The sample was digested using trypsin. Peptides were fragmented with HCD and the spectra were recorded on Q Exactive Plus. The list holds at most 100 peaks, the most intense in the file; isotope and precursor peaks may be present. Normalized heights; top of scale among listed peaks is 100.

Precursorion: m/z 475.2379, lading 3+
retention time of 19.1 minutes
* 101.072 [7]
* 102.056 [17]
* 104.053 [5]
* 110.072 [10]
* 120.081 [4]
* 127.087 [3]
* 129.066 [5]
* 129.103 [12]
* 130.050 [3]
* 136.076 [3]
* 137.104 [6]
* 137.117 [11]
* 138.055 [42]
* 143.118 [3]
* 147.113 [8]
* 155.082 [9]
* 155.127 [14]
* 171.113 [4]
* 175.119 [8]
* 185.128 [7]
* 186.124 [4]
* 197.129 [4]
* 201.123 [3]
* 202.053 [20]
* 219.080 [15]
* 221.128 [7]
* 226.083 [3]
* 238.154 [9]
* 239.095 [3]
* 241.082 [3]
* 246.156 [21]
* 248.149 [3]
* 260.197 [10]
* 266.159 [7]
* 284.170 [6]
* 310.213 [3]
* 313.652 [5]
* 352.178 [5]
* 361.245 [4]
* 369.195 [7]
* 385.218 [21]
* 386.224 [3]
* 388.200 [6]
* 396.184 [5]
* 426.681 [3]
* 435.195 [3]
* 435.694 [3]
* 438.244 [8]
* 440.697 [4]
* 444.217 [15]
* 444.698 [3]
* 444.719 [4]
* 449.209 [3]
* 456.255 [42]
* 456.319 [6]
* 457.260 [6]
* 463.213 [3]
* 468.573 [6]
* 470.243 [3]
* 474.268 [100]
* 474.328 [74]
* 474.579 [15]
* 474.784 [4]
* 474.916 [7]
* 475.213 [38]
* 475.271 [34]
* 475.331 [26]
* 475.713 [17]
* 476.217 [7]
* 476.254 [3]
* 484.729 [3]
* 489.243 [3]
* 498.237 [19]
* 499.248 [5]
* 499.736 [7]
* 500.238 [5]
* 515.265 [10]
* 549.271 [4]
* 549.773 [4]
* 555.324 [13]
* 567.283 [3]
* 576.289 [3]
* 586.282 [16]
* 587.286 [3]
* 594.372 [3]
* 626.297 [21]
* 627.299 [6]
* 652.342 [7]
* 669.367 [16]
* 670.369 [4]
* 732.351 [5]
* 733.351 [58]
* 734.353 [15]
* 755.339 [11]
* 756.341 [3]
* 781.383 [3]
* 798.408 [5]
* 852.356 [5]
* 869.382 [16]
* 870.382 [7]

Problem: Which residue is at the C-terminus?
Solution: The residue is lysine (K).

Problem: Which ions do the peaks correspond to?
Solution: 155.127: y(1), 284.170: y(2), 385.218: y(3), 456.255: y(4), 555.324: y(5), 669.367: y(6), 798.408: y(7), 238.154: b(2), 369.195: b(3), 498.237: b(4), 626.297: b(5), 313.652: b(5)++, 755.339: b(6), 869.382: b(7), 435.195: b(7)++, 484.729: b(8)++, 137.117: y(1)-H2O, 266.159: y(2)-H2O, 438.244: y(4)-H2O, 652.342: y(6)-NH3, 781.383: y(7)-NH3, 221.128: b(2)-NH3, 852.356: b(7)-NH3, 426.681: b(7)-NH3++, 470.243: a(4), 101.072: Q immonium, 102.056: E immonium, 104.053: M immonium, 386.224: y(3) isotope, 457.260: y(4) isotope, 627.299: b(5) isotope, 670.369: y(6) isotope, 756.341: b(6) isotope, 870.382: b(7) isotope

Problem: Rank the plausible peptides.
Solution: AR(+10.01)MEQENVATEK(+8.01)
Conf.: confident

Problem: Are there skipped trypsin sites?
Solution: No.

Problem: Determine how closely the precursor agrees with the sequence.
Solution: Calculation gives m/z 475.2370, hence an error of +1.9 ppm.

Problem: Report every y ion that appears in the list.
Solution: y1, y2, y3, y4, y5, y6 and y7.